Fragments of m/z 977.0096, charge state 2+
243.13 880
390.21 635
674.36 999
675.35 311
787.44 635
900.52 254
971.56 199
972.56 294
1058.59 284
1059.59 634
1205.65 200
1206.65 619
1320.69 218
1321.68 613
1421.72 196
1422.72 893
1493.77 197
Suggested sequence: LEFAATDFSALLGQVASGR
Confidence: very strong, 99%
Modified residues: none
Formula: C87H137N23O28
Explained intensity: 56%
Bonds covered: 10 of 18
Protein match: ABC transporter substrate-binding protein (RAM_46495, A0A9R0P7P3)
Protein's organism: Amycolatopsis mediterranei
Neutral mass: 1952.005 Da
Stretches of unproven order: L1-E2, G13-R19
Fragment matches:
243.13  b(2)
390.21  b(3)
674.36  y(7)
787.44  y(8)
900.52  y(9)
971.56  y(10)
1058.59  y(11)
1205.65  y(12)
1320.69  y(13)
1421.72  y(14)

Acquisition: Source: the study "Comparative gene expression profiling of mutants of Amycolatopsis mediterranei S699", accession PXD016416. Organism of origin: Amycolatopsis mediterranei S699. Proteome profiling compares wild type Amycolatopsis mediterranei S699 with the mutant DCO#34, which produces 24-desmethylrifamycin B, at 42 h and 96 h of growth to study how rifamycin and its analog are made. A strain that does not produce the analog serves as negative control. The sample: material: cells. Proteolysis was carried out with trypsin. Instrument | Q Exactive.